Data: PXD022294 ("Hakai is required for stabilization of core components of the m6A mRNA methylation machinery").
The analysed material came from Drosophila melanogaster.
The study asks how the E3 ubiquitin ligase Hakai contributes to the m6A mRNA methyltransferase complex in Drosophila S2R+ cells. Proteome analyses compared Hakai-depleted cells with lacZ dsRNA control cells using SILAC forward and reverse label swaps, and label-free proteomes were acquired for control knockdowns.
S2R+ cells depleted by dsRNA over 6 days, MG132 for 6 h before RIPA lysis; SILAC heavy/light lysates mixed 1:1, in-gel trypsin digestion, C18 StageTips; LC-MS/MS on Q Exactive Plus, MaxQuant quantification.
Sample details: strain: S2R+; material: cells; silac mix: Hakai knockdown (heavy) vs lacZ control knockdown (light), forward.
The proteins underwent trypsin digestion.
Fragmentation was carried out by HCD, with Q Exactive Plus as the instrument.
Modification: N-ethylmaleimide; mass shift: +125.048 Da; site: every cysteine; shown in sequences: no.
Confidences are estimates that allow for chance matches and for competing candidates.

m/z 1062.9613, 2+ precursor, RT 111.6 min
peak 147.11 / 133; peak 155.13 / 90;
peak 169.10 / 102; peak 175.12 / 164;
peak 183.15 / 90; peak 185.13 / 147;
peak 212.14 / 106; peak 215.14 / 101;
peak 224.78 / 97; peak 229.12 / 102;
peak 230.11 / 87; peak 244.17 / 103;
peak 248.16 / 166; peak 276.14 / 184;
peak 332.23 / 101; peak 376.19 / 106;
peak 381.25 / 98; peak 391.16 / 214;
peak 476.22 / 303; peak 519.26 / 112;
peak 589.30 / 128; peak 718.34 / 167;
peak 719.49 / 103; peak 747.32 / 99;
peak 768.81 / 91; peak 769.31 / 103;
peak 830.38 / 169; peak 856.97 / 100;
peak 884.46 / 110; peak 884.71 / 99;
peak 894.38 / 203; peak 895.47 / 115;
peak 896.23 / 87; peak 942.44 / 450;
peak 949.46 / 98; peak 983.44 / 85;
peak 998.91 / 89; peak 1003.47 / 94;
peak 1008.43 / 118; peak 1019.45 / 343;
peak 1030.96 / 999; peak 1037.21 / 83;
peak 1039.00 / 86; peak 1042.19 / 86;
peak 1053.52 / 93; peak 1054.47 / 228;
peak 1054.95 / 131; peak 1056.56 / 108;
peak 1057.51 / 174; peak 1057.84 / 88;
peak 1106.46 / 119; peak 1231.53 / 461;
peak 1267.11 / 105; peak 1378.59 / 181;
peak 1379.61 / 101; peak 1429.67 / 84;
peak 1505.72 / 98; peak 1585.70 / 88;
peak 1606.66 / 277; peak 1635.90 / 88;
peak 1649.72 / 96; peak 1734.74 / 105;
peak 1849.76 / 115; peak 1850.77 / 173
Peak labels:
y1 +K 147.11
y2 +T 248.16
y3 +C 476.22
y4 +I 589.30
y5 +E 718.34
y7 +WD 1019.45
y9 +PD 1231.53
y10 +F 1378.59
y11 +C 1606.66
y12 +K 1734.74
y13 +D 1849.76
b2 +M(ox)K 276.14
b3 +D 391.16
b4 +K 519.26
b5 +C 747.32
b6 +F 894.38
b8 +PD 1106.46
b11++ +WDE 768.81
b2-CH4SO 212.14
b6-CH4SO 830.38
b12-CH4SO 1585.70
p-CH4SO++ 1030.96
b11++ isotope 769.31
y13 isotope 1850.77
Peptide call: M(ox)KDKCFPDWDEICTK
Match probability: 99%
Runners-up: n/a
PTMs: oxidation on M1 | Formula: C93H137N21O30S3 | Precursor error: +3.7 ppm | Backbone bonds with an ion: 11 of 14 | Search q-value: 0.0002 | Neutral mass: 2123.908 Da | Stretches of unproven order: M1-K2, P7-D8, W9-D10